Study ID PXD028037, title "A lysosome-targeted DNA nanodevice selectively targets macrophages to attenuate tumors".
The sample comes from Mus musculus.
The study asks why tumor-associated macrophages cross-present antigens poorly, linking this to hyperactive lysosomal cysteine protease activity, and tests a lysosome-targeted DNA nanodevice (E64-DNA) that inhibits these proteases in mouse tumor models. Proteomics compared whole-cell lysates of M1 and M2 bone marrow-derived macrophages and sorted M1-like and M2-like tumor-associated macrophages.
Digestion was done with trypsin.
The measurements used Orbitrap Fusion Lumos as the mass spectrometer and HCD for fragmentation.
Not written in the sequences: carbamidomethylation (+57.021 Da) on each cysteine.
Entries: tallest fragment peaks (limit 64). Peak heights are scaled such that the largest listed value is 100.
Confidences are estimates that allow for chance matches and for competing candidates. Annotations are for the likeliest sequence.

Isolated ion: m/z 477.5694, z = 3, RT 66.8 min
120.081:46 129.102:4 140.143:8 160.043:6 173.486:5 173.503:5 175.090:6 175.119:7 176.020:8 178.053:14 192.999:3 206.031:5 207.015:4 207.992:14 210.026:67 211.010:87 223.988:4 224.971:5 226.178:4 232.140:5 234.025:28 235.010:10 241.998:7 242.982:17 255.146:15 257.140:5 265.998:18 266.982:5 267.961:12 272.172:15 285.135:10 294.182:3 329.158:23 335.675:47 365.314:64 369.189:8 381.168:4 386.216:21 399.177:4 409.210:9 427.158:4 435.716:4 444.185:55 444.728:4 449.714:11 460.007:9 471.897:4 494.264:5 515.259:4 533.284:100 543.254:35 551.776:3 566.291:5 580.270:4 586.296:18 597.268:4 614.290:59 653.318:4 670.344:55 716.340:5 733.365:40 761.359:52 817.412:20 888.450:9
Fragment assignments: 120.081 = Imm-F, 175.119 = y1, 255.146 = y2-NH3, 257.140 = int. FH-CO, 272.172 = y2, 285.135 = int. FH, 329.158 = b3, 335.675 = y5(2+), 369.189 = y3-NH3, 386.216 = y3, 399.177 = int. HFN, 409.210 = y6(2+), 427.158 = b4-NH3, 444.185 = b4, 444.728 = y7(2+), 449.714 = b8(2+), 471.897 = precursor-NH3(3+), 494.264 = y8(2+), 515.259 = a5, 533.284 = y4, 543.254 = b5, 551.776 = y9(2+), 580.270 = b10(2+), 586.296 = a6, 597.268 = b6-NH3, 614.290 = b6, 653.318 = y5-NH3, 670.344 = y5, 733.365 = a7, 761.359 = b7, 817.412 = y6, 888.450 = y7
Best match: RGN[+0.9840]DVAFHFNPR, 0.98
Monoisotopic mass: 1429.6851 Da
Precursor mass error: +0.9 ppm
Explained intensity: 61%
Backbone bonds with an ion: 9 of 11
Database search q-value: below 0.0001
From protein: Galectin-3 (Lgals3, P16110)
Measured neutral mass: 1429.686 Da
Order taken from the database: R1-N3